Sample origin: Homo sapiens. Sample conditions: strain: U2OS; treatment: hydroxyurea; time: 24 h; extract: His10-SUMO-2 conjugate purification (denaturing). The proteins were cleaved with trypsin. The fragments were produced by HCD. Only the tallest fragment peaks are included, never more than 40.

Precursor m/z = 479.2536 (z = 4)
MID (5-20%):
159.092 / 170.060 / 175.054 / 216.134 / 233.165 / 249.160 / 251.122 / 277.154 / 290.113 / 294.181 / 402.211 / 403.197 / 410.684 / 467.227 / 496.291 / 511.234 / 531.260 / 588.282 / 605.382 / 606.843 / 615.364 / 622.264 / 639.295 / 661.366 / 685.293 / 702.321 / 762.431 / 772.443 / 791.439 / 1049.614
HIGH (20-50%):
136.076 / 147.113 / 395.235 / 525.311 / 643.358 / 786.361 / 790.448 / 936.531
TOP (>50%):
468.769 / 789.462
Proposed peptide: SKWEGNYLFPRELFK (near certain, 99%)
Chemical formula: C92H132N22O23
Monoisotopic mass: 1912.9836 Da
Share of listed intensity explained: 65%
Source protein: Nucleolar complex protein 4 homolog (NOC4L, Q9BVI4)
Protein positions: 137-151
Taxon: Homo sapiens
Residues the ladder does not order: S1-K2, P10-L13
Fragment assignments: 136.08 (immonium Y) | 147.11 (y1) | 159.09 (immonium W) | 216.13 (b2) | 277.15 (y2-NH3) | 294.18 (y2) | 395.24 (y6++) | 402.21 (b3) | 468.77 (y7++) | 496.29 (PREL internal) | 525.31 (y8++) | 531.26 (b4) | 588.28 (b5) | 606.84 (y9++) | 643.36 (PRELF internal) | 685.29 (b6-NH3) | 702.32 (b6) | 772.44 (y6-NH3) | 789.46 (y6) | 936.53 (y7) | 1049.61 (y8)